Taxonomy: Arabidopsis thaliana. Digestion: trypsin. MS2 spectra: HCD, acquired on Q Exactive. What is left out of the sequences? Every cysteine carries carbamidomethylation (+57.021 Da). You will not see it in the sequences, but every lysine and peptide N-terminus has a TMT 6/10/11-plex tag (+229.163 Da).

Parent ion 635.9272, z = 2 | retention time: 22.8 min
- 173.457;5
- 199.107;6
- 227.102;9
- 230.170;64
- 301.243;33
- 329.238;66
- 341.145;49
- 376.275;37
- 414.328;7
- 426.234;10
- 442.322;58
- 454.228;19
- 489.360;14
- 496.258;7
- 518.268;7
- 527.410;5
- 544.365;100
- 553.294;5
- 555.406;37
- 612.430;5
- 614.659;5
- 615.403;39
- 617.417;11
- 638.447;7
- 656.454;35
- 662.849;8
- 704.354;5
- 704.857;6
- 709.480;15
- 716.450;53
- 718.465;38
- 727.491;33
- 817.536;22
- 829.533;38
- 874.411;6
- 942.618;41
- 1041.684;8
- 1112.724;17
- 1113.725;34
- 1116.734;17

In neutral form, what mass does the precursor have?
In daltons, 1269.840, from (m/z − 1.00728) × 2.

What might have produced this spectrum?
* VIITAPAK 99%

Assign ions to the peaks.
y1 376.275
y3 544.365
y4 615.403
y5 716.450
y6 829.533
y7 942.618
b1 329.238
b2 442.322
b3 555.406
b4 656.454
b5 727.491
b4-H2O 638.447
b5-H2O 709.480
a1 301.243
a2 414.328
a3 527.410
cleaved tag 230.170

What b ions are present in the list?
b1, b2, b3, b4 and b5.

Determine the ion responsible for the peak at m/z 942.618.
mz=942.618; ion=y7; description=the last 7 residues (IITAPAK), charge 1+